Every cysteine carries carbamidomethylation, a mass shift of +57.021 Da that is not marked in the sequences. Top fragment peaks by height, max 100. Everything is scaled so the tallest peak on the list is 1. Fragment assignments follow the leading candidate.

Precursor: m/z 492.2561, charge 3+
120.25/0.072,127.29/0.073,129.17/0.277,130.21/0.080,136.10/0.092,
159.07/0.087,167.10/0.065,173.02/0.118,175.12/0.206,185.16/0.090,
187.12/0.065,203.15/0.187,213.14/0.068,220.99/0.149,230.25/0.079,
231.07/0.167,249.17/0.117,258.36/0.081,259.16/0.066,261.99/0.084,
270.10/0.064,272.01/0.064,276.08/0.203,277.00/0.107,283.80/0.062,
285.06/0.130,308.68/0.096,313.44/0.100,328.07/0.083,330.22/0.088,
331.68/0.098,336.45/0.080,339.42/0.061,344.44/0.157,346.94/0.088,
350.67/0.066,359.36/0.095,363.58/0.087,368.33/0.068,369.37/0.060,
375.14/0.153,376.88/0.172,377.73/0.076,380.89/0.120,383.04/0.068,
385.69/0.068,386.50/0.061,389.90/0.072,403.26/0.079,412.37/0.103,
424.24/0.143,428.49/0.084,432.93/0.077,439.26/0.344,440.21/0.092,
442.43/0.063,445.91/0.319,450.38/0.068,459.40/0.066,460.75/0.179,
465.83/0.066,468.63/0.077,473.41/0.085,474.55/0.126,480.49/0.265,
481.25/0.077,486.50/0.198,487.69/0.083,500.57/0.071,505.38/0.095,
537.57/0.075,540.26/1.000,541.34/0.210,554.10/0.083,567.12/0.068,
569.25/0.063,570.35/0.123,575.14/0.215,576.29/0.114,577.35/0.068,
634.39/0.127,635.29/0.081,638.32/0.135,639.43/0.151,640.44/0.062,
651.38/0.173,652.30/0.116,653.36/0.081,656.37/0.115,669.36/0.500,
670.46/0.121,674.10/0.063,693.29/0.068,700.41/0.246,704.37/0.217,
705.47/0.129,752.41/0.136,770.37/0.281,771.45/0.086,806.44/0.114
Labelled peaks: 175.12 -> y1 +R | 276.08 -> y2 +T | 439.26 -> y3 +Y | 540.26 -> y4 +T | 669.36 -> y5 +E | 770.37 -> y6 +T | 385.69 -> y6^2+ | 129.17 -> b2^2+ +KK | 505.38 -> b4 +FT | 634.39 -> b5 +E | 806.44 -> b7 +AT | 136.10 -> imm Y | 440.21 -> y3 M+1 | 541.34 -> y4 M+1 | 670.46 -> y5 M+1 | 771.45 -> y6 M+1
Candidates:
1) KKFTEATETYTR: high, 99%
Molecular formula: C65H103N17O22
Monoisotopic mass: 1473.7464 Da
Backbone bonds with an ion: 9 of 11
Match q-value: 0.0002
Residues whose order the peaks leave open: F3-T4

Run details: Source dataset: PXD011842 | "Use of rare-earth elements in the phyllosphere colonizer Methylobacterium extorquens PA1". The sample derives from Methylorubrum extorquens PA1. The sample: strain: PA1; material: bacterial cells; setting: in planta (Arabidopsis thaliana phyllosphere). Digestion was done with trypsin. The spectra come from Orbitrap Fusion, and fragmentation was by HCD. Fragments were measured at unit resolution, so match them within 0.5 m/z.